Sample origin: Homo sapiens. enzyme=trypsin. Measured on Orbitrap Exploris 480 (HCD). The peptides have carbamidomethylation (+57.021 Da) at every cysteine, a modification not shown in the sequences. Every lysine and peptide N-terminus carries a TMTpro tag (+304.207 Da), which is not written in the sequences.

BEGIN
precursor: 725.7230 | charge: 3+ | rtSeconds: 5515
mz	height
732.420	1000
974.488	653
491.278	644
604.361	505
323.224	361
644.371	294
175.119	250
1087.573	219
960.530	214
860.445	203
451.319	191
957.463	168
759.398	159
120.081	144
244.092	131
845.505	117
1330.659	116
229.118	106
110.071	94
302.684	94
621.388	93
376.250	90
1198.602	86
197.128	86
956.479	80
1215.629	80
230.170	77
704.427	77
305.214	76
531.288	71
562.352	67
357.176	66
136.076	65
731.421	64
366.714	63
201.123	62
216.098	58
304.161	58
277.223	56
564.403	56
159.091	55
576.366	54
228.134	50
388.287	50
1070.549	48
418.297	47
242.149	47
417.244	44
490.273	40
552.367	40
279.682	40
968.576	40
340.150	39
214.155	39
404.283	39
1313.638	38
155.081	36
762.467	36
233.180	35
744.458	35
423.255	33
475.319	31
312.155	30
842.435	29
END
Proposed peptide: AN(+0.98)LQIDQINTDLNLER - high, 99%
Modified residues: deamidation on N2 | Calculated monoisotopic mass: 2174.1504 Da | Error: -1.5 ppm | Intensity explained: 74% | Bond coverage: 15 of 15 | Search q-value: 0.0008 | Order not shown by the fragments: none
Assigned peaks:
| m/z | ion |
|---|---|
| 175.119 | y1 |
| 304.161 | y2 |
| 417.244 | y3 |
| 531.288 | y4 |
| 644.371 | y5 |
| 759.398 | y6 |
| 860.445 | y7 |
| 974.488 | y8 |
| 1087.573 | y9 |
| 1215.629 | y10 |
| 1330.659 | y11 |
| 376.250 | b1 |
| 491.278 | b2 |
| 604.361 | b3 |
| 732.420 | b4 |
| 845.505 | b5 |
| 960.530 | b6 |
| 842.435 | y7-H2O |
| 956.479 | y8-H2O |
| 957.463 | y8-NH3 |
| 1070.549 | y9-NH3 |
| 1198.602 | y10-NH3 |
| 1313.638 | y11-NH3 |
| 576.366 | a3 |
| 704.427 | a4 |
| 201.123 | int(N(+0.98)L-CO) |
| 214.155 | int(LQ-CO) |
| 216.098 | int(NT) |
| 228.134 | int(IN) |
| 229.118 | int(N(+0.98)L) |
| 242.149 | int(LQ) |
| 244.092 | int(DQ) |
| 357.176 | int(N(+0.98)LQ) |
| 305.214 | tag ion |